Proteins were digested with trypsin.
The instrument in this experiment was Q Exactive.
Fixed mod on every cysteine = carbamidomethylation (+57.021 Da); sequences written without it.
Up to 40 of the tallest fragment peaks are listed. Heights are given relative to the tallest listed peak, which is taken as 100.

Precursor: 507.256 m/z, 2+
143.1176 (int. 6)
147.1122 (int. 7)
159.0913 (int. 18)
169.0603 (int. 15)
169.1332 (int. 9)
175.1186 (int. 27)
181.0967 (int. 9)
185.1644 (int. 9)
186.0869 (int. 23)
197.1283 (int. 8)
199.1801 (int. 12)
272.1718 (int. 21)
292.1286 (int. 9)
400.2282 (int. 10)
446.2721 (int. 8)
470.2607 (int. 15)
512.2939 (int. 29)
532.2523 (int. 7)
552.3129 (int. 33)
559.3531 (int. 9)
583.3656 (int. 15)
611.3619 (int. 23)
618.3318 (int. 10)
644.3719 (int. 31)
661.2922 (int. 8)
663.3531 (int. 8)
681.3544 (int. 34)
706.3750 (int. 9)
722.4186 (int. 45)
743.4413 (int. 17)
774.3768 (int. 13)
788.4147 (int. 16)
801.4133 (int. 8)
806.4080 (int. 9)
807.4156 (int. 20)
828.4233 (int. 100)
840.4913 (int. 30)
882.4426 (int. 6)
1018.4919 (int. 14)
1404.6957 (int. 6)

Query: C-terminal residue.
That is arginine (R).

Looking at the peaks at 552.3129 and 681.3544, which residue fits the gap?
The residue matching the gap of 129.0415 is glutamate (E), residue mass 129.0426.

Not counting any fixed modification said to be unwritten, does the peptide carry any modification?
No, there is none to report.

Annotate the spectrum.
169.06 b2-NH3
175.12 y1
186.09 b2
552.31 y4
681.35 y5
828.42 y6

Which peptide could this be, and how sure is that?
GQFETYLR
How sure: confident, 99%

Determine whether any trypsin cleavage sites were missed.
No missed cleavages.